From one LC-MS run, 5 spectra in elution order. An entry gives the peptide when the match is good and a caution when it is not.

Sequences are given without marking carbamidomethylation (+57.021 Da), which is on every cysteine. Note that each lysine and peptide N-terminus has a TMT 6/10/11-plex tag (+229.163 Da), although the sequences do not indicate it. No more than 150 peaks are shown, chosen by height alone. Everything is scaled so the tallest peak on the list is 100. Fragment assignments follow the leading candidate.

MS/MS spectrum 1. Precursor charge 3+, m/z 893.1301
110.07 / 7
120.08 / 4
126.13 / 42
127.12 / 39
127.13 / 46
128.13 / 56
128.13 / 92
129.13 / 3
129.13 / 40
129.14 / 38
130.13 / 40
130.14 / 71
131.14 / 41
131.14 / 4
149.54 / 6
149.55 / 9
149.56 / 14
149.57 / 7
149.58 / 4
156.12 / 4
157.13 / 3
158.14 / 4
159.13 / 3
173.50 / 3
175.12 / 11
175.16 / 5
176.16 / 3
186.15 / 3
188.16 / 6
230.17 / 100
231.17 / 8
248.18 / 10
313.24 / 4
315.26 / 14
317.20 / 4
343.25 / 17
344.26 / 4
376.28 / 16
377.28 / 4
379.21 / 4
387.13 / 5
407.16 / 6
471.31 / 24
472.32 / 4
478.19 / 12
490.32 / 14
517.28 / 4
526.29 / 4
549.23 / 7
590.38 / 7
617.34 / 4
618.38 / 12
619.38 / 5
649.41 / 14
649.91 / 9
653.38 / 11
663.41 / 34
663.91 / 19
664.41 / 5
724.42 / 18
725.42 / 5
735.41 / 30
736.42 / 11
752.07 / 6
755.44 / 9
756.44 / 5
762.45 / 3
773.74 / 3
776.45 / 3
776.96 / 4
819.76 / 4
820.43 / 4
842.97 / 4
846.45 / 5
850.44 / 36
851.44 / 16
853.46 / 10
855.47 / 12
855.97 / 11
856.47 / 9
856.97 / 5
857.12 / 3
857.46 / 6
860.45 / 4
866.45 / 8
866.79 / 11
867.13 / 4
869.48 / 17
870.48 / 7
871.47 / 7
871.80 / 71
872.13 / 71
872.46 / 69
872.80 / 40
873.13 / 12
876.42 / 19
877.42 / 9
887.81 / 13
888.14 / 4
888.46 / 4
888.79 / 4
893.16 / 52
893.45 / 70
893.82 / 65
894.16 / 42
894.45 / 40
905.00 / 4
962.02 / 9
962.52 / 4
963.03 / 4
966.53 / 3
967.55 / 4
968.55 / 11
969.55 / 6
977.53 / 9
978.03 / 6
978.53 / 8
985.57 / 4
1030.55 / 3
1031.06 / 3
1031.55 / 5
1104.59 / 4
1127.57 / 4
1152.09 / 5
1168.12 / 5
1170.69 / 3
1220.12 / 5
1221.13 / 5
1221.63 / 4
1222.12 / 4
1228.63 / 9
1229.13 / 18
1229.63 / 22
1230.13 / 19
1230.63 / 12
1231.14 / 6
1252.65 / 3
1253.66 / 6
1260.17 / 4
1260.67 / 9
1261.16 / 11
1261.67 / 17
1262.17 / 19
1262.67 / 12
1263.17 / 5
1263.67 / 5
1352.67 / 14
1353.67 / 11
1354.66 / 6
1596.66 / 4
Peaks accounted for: 175.12 is y1 | 379.21 is y3 | 317.20 is b1 | 517.28 is b3 | 617.34 is b7^2 | 977.53 is y6-NH3 | 871.80 is precursor-CH4SO^3 | 120.08 is imm. F | 230.17 is intact tag | 126.13 is reporter | 127.12 is reporter | 127.13 is reporter | 128.13 is reporter | 128.13 is reporter | 129.13 is reporter | 129.13 is reporter | 129.14 is reporter | 130.13 is reporter | 130.14 is reporter | 131.14 is reporter | 131.14 is reporter | 231.17 is intact tag isotope | 872.13 is precursor-CH4SO^3 isotope | 872.46 is precursor-CH4SO^3 2nd isotope | 872.80 is precursor-CH4SO^3 3rd isotope | 978.53 is y6-NH3 isotope
Top candidate: SAETEKEM[Oxidation]ATMKEEFGR
Conf.: 0.55
Alternatives: SAETEKEMATM[Oxidation]KEEFGR (prob. 0.35)
Too few site-determining ions to place the modification firmly.
Likely also present: LQFHNVKPECLEAYNK, 3+, precursor 893.16. Ions: 376.28 is y1 | 471.31 is b2 | 490.32 is y2 | 618.38 is b3 | 653.38 is y3 | 724.42 is y4 | 755.44 is b4 | 853.46 is y5 | 869.48 is b5 | 968.55 is b6 | 1352.67 is y9

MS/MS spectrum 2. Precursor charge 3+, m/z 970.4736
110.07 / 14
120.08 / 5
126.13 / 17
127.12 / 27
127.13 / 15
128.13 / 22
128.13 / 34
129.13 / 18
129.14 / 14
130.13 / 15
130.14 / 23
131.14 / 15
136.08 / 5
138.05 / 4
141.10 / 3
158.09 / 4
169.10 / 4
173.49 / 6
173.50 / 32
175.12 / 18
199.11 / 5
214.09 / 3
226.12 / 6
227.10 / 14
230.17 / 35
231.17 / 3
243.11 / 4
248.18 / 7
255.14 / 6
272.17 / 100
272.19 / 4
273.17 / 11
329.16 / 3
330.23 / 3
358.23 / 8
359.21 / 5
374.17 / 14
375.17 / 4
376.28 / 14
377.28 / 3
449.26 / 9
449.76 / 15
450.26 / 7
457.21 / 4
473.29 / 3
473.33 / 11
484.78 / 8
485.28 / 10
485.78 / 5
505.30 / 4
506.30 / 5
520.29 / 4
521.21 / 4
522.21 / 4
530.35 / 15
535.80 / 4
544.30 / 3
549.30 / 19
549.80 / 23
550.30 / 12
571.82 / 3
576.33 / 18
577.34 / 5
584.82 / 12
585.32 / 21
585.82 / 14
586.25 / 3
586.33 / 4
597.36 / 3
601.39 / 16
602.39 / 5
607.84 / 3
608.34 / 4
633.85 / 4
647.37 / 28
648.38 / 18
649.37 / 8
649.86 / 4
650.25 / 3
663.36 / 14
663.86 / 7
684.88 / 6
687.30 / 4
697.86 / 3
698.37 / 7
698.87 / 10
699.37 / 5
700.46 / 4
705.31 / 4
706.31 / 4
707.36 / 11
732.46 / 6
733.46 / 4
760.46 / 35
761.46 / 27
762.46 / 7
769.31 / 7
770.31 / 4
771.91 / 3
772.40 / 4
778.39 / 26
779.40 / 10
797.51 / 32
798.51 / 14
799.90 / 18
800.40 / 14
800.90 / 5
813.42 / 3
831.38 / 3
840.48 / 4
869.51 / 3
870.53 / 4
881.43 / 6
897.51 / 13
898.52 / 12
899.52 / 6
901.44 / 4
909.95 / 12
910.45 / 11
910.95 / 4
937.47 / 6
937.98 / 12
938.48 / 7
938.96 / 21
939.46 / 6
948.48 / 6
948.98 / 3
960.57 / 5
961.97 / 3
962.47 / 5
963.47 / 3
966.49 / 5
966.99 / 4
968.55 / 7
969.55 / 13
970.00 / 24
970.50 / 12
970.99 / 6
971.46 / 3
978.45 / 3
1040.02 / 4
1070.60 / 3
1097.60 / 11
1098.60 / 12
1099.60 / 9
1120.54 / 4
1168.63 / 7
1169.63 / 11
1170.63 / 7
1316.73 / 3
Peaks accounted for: 175.12 is y1 | 272.17 is y2 | 831.38 is y7 | 978.45 is y8 | 359.21 is b1 | 840.48 is b5 | 520.29 is b7^2 | 663.36 is b10^2 | 698.87 is b11^2 | 799.90 is b13^2 | 881.43 is b14^2 | 909.95 is b15^2 | 966.49 is b16^2 | 1040.02 is b17^2 | 158.09 is y1-NH3 | 255.14 is y2-NH3 | 705.31 is y12-NH3^2 | 597.36 is b3-NH3 | 901.44 is b15-NH3^2 | 120.08 is imm. F | 136.08 is imm. Y | 230.17 is intact tag | 126.13 is reporter | 127.12 is reporter | 127.13 is reporter | 128.13 is reporter | 128.13 is reporter | 129.13 is reporter | 129.14 is reporter | 130.13 is reporter | 130.14 is reporter | 131.14 is reporter | 231.17 is intact tag isotope | 273.17 is y2 isotope | 663.86 is b10^2 isotope | 699.37 is b11^2 isotope | 800.40 is b13^2 isotope | 800.90 is b13^2 2nd isotope | 910.45 is b15^2 isotope | 910.95 is b15^2 2nd isotope | 966.99 is b16^2 isotope
Top candidate: ERVPEAQTGQASDYGLFLSDEDPR
Conf.: 0.98
Molecular formula: C122[13C]4H194N33[15N]O45
Precursor error: -1.8 ppm
Stretches of unproven order: R2-E5, A6-Q7, T8-Q10, S12-D13, L18-D22

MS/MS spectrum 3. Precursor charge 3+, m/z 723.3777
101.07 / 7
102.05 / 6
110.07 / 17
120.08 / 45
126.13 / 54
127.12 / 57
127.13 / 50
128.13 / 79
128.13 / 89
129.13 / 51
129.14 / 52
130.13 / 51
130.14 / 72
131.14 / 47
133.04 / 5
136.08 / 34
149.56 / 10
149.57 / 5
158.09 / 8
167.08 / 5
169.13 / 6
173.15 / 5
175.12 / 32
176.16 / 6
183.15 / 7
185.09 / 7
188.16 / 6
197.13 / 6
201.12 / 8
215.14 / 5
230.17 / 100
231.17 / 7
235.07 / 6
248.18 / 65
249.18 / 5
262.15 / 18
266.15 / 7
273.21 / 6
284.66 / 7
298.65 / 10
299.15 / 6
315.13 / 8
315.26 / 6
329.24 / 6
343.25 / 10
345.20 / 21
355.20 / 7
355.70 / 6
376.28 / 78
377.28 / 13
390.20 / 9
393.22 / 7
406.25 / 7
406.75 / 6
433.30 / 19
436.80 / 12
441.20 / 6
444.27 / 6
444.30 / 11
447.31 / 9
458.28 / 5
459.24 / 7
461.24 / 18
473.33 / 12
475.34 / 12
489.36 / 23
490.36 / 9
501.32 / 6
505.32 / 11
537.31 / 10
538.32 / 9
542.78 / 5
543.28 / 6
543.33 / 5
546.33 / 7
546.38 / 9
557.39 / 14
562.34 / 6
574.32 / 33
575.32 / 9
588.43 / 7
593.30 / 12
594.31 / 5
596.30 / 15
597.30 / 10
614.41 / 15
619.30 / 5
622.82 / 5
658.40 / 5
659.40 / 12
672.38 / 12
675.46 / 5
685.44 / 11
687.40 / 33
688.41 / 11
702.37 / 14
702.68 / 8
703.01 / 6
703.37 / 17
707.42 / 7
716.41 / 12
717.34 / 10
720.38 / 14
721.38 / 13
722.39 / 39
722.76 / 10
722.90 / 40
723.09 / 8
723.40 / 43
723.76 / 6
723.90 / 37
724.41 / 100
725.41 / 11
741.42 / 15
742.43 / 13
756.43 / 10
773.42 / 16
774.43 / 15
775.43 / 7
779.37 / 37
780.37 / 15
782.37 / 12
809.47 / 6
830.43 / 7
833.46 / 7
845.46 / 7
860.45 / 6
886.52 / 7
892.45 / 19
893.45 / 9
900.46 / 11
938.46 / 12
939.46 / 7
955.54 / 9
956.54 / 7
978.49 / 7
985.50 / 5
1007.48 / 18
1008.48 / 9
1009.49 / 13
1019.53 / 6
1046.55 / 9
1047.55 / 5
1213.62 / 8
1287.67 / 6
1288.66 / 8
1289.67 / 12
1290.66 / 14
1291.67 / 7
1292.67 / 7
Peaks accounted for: 175.12 is y1 | 262.15 is y2 | 619.30 is y5 | 782.37 is y6 | 938.46 is y8 | 1009.49 is y9 | 444.30 is b2 | 557.39 is b3 | 685.44 is b4 | 886.52 is b7 | 1046.55 is b8 | 158.09 is y1-NH3 | 101.07 is imm. Q | 102.05 is imm. E | 133.04 is imm. C(cam) | 136.08 is imm. Y | 230.17 is intact tag | 126.13 is reporter | 127.12 is reporter | 127.13 is reporter | 128.13 is reporter | 128.13 is reporter | 129.13 is reporter | 129.14 is reporter | 130.13 is reporter | 130.14 is reporter | 131.14 is reporter | 231.17 is intact tag isotope | 939.46 is y8 isotope | 1047.55 is b8 isotope
Top candidate: TLLQGSGCLAGVYLEDSR
Conf.: 0.90
Molecular formula: C90[13C]4H155N24[15N]O31S
Precursor error: -1.5 ppm
Stretches of unproven order: T1-L2, G5-G7, G11-V12, L14-D16
Likely also present: DLTVDSASPVYQAVIK, 3+, precursor 722.08. Ions: 376.28 is y1 | 458.28 is b2 | 489.36 is y2 | 588.43 is y3 | 658.40 is b4 | 773.42 is b5 | 860.45 is b6

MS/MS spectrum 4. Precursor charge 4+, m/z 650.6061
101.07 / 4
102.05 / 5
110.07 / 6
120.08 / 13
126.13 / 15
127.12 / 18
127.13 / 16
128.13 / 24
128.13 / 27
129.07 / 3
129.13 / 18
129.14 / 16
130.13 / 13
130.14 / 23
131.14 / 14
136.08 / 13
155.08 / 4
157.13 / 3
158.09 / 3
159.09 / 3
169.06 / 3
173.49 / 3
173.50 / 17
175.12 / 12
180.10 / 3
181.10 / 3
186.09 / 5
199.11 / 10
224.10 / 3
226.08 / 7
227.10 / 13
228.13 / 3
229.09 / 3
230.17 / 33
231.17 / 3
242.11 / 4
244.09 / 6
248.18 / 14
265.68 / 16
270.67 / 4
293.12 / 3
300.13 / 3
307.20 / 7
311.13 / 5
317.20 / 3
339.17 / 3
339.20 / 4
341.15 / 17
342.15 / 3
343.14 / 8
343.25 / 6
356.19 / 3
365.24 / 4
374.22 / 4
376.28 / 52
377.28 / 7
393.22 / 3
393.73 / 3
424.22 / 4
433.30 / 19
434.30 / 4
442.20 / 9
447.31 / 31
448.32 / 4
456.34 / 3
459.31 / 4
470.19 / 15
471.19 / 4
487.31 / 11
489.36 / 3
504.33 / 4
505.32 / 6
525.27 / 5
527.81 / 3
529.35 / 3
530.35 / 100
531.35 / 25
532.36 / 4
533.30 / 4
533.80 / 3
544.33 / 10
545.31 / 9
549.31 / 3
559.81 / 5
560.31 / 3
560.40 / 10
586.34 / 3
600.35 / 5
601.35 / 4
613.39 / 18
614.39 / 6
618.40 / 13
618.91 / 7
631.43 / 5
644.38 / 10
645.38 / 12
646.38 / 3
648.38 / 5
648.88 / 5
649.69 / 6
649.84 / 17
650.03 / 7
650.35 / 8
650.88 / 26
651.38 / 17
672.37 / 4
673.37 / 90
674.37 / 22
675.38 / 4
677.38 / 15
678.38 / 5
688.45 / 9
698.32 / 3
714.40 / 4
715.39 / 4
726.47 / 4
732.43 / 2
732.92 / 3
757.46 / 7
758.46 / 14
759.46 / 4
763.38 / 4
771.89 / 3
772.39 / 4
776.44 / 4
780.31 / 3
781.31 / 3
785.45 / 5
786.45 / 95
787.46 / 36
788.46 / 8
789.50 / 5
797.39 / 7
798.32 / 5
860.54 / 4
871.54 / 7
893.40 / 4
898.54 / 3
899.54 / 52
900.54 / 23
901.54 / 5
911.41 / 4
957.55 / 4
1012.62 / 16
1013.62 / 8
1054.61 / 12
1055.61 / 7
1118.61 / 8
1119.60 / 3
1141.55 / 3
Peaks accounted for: 376.28 is y1 | 433.30 is y2 | 530.35 is y3 | 265.68 is y3^2 | 677.38 is y4 | 339.20 is y4^2 | 1118.61 is y9 | 559.81 is y9^2 | 317.20 is b1 | 374.22 is b2 | 487.31 is b3 | 544.33 is b4 | 673.37 is b5 | 786.45 is b6 | 899.54 is b7 | 1012.62 is b8 | 613.39 is y4-CH4SO | 307.20 is y4-CH4SO^2 | 726.47 is y5-CH4SO | 1054.61 is y9-CH4SO | 527.81 is y9-CH4SO^2 | 459.31 is a3 | 645.38 is a5 | 758.46 is a6 | 871.54 is a7 | 155.08 is internal PG | 199.11 is internal PE-CO | 224.10 is internal PGS-H2O | 226.08 is internal EN-H2O | 227.10 is internal PE | 228.13 is internal GLG | 242.11 is internal PGS | 244.09 is internal EN | 341.15 is internal PEN | 470.19 is internal PENE | 102.05 is imm. E | 230.17 is intact tag | 126.13 is reporter | 127.12 is reporter | 127.13 is reporter | 128.13 is reporter | 128.13 is reporter | 129.13 is reporter | 129.14 is reporter | 130.13 is reporter | 130.14 is reporter | 131.14 is reporter | 231.17 is intact tag isotope | 342.15 is internal PEN isotope | 377.28 is y1 isotope | 434.30 is y2 isotope | 471.19 is internal PENE isotope | 531.35 is y3 isotope | 532.36 is y3 2nd isotope | 560.31 is y9^2 isotope | 614.39 is y4-CH4SO isotope | 646.38 is a5 isotope | 674.37 is b5 isotope | 675.38 is b5 2nd isotope | 678.38 is y4 isotope | 759.46 is a6 isotope | 787.46 is b6 isotope | 788.46 is b6 2nd isotope | 900.54 is b7 isotope | 901.54 is b7 2nd isotope | 1013.62 is b8 isotope | 1055.61 is y9-CH4SO isotope | 1119.60 is y9 isotope
Top candidate: SGLGELILPENEPGSSIM[Oxidation]PGK
Conf.: 0.99
Molecular formula: C108[13C]8H193N25[15N]2O37S
Precursor error: -1.1 ppm
Stretches of unproven order: P9-E12, P13-I17

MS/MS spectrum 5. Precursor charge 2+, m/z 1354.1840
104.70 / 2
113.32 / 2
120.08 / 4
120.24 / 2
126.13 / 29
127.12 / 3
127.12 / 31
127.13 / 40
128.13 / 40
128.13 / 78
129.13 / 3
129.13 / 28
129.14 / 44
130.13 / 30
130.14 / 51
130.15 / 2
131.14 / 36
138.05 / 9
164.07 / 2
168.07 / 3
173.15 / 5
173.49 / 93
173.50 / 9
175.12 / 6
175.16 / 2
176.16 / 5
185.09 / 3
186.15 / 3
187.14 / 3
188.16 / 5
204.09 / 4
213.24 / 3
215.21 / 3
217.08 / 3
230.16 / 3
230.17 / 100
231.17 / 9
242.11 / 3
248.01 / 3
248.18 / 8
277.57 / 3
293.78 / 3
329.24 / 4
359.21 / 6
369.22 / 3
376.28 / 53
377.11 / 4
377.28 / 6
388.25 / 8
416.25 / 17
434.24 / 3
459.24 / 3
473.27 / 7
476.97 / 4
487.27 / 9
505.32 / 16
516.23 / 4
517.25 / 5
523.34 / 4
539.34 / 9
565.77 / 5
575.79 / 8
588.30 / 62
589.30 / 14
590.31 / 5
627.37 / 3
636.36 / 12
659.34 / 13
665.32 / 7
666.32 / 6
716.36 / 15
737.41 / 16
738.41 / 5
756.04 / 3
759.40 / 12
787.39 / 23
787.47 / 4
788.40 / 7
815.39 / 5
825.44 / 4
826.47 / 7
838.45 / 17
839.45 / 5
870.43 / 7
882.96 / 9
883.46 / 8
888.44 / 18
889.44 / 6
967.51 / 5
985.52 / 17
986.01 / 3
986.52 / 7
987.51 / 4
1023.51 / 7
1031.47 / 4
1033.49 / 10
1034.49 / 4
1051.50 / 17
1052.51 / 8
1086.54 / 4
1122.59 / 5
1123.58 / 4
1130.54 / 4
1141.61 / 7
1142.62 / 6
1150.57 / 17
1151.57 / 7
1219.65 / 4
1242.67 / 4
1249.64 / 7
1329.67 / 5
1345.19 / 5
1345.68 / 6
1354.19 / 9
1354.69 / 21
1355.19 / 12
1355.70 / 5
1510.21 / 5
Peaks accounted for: 376.28 is y1 | 505.32 is y2 | 636.36 is y3 | 737.41 is y4 | 838.45 is y5 | 985.52 is y6 | 1141.61 is y8 | 1242.67 is y9 | 416.25 is b1 | 473.27 is b2 | 588.30 is b3 | 659.34 is b4 | 716.36 is b5 | 787.39 is b6 | 888.44 is b7 | 1051.50 is b8 | 1150.57 is b9 | 1249.64 is b10 | 967.51 is y6-H2O | 987.51 is y16-H2O^2 | 870.43 is b7-H2O | 1033.49 is b8-H2O | 388.25 is a1 | 759.40 is a6 | 1023.51 is a8 | 1345.19 is precursor-H2O^2 | 1354.19 is precursor^2 | 217.08 is internal ES | 120.08 is imm. F | 230.17 is intact tag | 126.13 is reporter | 127.12 is reporter | 127.12 is reporter | 127.13 is reporter | 128.13 is reporter | 128.13 is reporter | 129.13 is reporter | 129.13 is reporter | 129.14 is reporter | 130.13 is reporter | 130.14 is reporter | 131.14 is reporter | 231.17 is intact tag isotope | 377.28 is y1 isotope | 589.30 is b3 isotope | 590.31 is b3 2nd isotope | 738.41 is y4 isotope | 788.40 is b6 isotope | 839.45 is y5 isotope | 889.44 is b7 isotope | 986.52 is y6 isotope | 1034.49 is b8-H2O isotope | 1052.51 is b8 isotope | 1142.62 is y8 isotope | 1151.57 is b9 isotope | 1345.68 is precursor-H2O^2 isotope | 1354.69 is precursor^2 isotope | 1355.19 is precursor^2 2nd isotope | 1355.70 is precursor^2 3rd isotope
Top candidate: WGDAGATYVVESTGVFTTMEK
Conf.: 0.99
Molecular formula: C116[13C]8H189N25[15N]2O38S
Precursor error: -3.0 ppm
Stretches of unproven order: E11-S12, G14-V15

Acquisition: The origin of the sample is Sus scrofa domesticus. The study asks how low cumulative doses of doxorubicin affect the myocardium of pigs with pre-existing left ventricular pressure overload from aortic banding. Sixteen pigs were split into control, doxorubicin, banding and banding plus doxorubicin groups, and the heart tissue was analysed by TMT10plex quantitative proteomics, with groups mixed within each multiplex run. Digest: trypsin. Instrument and fragmentation method: Orbitrap Fusion, HCD.